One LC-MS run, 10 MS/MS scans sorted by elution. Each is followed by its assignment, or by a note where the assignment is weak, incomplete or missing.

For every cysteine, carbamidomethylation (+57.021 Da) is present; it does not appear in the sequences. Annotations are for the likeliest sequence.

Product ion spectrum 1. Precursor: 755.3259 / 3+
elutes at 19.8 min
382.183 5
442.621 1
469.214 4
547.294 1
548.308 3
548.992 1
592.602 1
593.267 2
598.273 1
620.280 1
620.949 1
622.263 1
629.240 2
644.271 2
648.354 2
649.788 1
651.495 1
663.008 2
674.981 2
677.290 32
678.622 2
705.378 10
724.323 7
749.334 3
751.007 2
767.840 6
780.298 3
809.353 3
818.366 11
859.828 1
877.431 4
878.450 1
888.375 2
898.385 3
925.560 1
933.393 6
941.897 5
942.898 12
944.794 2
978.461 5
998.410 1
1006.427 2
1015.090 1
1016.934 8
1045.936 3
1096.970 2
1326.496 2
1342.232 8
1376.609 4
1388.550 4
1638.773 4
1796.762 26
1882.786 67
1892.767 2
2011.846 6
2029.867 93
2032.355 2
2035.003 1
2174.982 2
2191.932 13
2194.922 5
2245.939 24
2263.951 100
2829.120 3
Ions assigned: 547.294 is y5, 648.354 is y6 +T, 705.378 is y7 +G, 877.431 is y9 +GD, 978.461 is y10 +T, 620.280 is y12++ +TC, 1376.609 is y13 +H, 724.323 is y14++ +A, 767.840 is y15++ +S, 818.366 is y16++ +T, 898.385 is y17++ +C, 1882.786 is y18 +S, 941.897 is y18++, 2029.867 is y19 +F, 677.290 is y19+++, 1096.970 is y20++ +Y, 382.183 is b3 +AYF, 469.214 is b4 +S, 629.240 is b5 +C, 780.298 is b14++, 809.353 is y16-H2O++, 933.393 is y18-NH3++, 2011.846 is y19-H2O, 1006.427 is y19-H2O++, 2263.951 is precursor
Proposed peptide: AYFSCTSAHTCTGDGTGMALR
How sure: secure, 99%

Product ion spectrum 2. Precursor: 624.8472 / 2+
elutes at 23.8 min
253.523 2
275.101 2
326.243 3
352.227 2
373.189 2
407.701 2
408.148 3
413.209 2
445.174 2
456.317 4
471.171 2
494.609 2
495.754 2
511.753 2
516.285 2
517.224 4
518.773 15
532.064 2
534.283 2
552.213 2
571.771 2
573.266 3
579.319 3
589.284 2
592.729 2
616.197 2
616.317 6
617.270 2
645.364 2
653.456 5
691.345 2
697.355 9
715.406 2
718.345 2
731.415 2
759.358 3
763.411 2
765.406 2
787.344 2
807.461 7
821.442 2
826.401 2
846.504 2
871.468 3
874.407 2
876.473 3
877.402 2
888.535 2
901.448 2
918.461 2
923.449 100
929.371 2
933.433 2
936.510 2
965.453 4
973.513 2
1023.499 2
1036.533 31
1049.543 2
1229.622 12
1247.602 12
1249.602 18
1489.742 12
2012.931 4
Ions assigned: 534.283 is y6, 697.355 is y7 +Y, 826.401 is y8 +E, 923.449 is y9 +P, 1036.533 is y10 +L, 518.773 is y10++, 326.243 is b3 +VLL, 715.406 is b6 +PEY, 516.285 is y6-H2O
Proposed peptide: VLLPEYGGSSVK
How sure: probable, 90%

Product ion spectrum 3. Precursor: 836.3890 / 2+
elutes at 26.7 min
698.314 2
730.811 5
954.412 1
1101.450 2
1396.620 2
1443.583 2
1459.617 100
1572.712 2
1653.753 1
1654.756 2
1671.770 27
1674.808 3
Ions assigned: 1396.620 is b12, 1671.770 is precursor
Proposed peptide: IIPNFM[+15.9949]CQGGDFTR
How sure: uncertain, 60%

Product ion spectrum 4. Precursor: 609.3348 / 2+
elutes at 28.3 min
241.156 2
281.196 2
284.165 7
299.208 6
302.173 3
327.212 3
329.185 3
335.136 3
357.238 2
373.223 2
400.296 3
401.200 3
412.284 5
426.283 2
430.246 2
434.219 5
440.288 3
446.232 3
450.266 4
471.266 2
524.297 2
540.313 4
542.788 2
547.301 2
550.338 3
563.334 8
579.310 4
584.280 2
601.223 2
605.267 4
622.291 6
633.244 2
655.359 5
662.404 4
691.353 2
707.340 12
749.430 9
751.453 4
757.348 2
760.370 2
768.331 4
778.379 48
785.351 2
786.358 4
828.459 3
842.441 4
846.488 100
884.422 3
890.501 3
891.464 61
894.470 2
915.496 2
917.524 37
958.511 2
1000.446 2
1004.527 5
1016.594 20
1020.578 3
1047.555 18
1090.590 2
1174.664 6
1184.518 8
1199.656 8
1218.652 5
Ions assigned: 434.219 is y4, 547.301 is y5 +I, 707.340 is y6 +C, 778.379 is y7 +A, 891.464 is y8 +I, 446.232 is y8++, 1047.555 is y10 +GV, 440.288 is b5, 760.370 is y7-H2O
Proposed peptide: GLGVIACIGETK
How sure: secure, 99%

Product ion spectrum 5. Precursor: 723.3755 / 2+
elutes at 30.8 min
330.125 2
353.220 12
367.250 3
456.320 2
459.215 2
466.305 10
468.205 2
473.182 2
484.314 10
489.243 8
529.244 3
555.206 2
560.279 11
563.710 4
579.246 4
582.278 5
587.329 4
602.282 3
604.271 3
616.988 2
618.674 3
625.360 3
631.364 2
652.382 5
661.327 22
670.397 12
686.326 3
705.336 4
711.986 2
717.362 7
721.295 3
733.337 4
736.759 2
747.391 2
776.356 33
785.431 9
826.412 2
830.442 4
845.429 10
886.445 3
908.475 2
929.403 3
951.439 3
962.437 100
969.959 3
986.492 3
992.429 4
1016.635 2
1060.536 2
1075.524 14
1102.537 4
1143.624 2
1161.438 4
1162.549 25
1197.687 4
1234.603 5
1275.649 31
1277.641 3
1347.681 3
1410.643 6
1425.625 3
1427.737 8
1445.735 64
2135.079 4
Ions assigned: 489.243 is y4, 560.279 is y5 +A, 661.327 is y6 +T, 776.356 is y7 +D, 962.437 is y8 +W, 1075.524 is y9 +L, 1162.549 is y10 +S, 1275.649 is y11 +L, 484.314 is b5, 670.397 is b6 +W, 785.431 is b7 +D, 353.220 is b4-H2O, 466.305 is b5-H2O, 652.382 is b6-H2O, 456.320 is a5, 1445.735 is precursor
Proposed peptide: VALSLWDTAGQER
How sure: secure, 99%

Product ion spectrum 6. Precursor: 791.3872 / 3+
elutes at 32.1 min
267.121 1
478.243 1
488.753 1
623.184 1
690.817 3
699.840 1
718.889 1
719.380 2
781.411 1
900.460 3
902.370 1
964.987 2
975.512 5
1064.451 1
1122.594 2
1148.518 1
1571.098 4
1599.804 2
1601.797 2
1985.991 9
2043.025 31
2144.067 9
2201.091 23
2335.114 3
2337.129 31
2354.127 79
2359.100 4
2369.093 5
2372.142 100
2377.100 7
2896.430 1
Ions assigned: 975.512 is y8, 1122.594 is y9 +F, 718.889 is y12++ +GEK, 1599.804 is y13 +Y, 900.460 is y15++ +SI, 964.987 is y16++ +E, 1985.991 is y17 +G, 2043.025 is y18 +G, 2144.067 is y19 +T, 2201.091 is y20 +G, 690.817 is b14-NH3++, 2372.142 is precursor
Proposed peptide: GNGTGGESIYGEKFPDENFLLK
How sure: probable, 90%

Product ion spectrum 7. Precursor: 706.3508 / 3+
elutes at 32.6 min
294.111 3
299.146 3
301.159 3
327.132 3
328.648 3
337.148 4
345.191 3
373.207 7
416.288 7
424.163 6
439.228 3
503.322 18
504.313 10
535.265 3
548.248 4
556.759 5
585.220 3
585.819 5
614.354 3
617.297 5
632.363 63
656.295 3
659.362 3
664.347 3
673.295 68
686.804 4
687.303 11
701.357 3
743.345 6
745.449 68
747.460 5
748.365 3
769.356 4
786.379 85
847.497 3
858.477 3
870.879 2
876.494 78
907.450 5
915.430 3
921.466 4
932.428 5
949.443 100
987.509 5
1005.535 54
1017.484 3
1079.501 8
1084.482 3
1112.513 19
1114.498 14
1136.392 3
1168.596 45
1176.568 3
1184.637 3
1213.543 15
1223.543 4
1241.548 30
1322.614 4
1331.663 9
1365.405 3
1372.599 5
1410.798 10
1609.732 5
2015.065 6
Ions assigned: 416.288 is y4, 503.322 is y5 +S, 632.363 is y6 +E, 745.449 is y7 +I, 876.494 is y8 +M, 1005.535 is y9 +E, 1168.596 is y10 +Y, 1331.663 is y11 +Y, 673.295 is b6, 337.148 is b6++, 786.379 is b7 +L, 949.443 is b8 +Y, 1112.513 is b9 +Y, 556.759 is b9++, 1241.548 is b10 +E, 1372.599 is b11 +M, 686.804 is b11++, 743.345 is b12++ +I, 614.354 is y6-H2O, 858.477 is y8-H2O, 987.509 is y9-H2O, 769.356 is b7-NH3, 932.428 is b8-NH3, 548.248 is b9-NH3++, 1223.543 is b10-H2O, 870.879 is b15-H2O++
Proposed peptide: TREGNDLYYEMIESGVIK
How sure: secure, 99%
From protein: ATP synthase subunit beta (AM587_10013144, W2GK80)

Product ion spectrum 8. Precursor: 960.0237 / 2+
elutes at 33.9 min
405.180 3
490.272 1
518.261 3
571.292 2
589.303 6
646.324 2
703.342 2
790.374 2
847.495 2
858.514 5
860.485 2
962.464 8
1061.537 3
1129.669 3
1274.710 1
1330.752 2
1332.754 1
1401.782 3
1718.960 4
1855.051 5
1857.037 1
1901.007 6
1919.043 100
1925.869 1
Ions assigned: 858.514 is y7, 1129.669 is y10 +GIT, 1330.752 is y13 +GGS, 1401.782 is y14 +A, 405.180 is b4, 518.261 is b5 +I, 589.303 is b6 +A, 646.324 is b7 +G, 703.342 is b8 +G, 790.374 is b9 +S, 1061.537 is b12 +GIT, 571.292 is b6-H2O, 490.272 is a5, 1919.043 is precursor
Proposed peptide: SIGM[+15.9949]IAGGSGITPM[+15.9949]LQLIK
How sure: probable, 90%

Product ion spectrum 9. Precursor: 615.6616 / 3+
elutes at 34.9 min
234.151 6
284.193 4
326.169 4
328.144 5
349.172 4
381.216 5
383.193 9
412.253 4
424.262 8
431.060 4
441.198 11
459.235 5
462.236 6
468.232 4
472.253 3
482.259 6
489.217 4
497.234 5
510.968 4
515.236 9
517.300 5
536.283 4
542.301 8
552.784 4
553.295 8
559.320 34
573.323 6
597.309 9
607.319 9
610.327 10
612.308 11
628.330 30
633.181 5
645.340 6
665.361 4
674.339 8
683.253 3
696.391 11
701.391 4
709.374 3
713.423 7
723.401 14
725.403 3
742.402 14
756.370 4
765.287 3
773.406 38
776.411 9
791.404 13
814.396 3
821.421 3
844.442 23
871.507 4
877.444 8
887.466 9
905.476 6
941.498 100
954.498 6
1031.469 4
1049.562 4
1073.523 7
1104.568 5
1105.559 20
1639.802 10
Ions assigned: 349.172 is y3 +DSK, 674.339 is y6 +DPL, 773.406 is y7 +V, 844.442 is y8 +A, 941.498 is y9 +P, 1104.568 is y10 +Y, 552.784 is y10++, 628.330 is b6, 756.370 is y7-NH3, 441.198 is b4-NH3, 553.295 is b5-H2O, 610.327 is b6-H2O, 723.401 is b7-H2O, 383.193 is PAVD internal
Proposed peptide: QISELGIYPAVDPLDSK
How sure: probable, 90%

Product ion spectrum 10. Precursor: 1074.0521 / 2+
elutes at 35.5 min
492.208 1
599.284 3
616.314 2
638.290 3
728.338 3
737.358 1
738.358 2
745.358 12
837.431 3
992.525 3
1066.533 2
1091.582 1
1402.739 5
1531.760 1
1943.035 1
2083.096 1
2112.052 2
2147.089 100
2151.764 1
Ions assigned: 638.290 is y5, 737.358 is y6 +V, 992.525 is y9 +GVV, 1091.582 is y10 +V, 1402.739 is y13 +PDV, 1531.760 is y14 +E, 1943.035 is y18, 616.314 is b6, 745.358 is b7 +E, 599.284 is b6-NH3, 728.338 is b7-NH3, 2147.089 is precursor
Proposed peptide: GM[+15.9949]ALNLEPDVVGVVVFSNDR
How sure: probable, 90%
From protein: ATP synthase subunit alpha (atp1, A0A222AK68)

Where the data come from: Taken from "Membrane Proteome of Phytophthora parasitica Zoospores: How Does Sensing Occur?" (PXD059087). The origin of the sample is Phytophthora nicotianae. Recorded for this sample: material: zoospore flagella membrane fraction; time: zoospore stage; medium: V8 liquid medium, then 2% water agar for 7 days, zoospores released in water; extract: membrane-enriched (Mem-PER), SDS-PAGE gel band in-gel tryptic digest. Proteins were digested with trypsin. For these measurements the instrument was timsTOF Pro.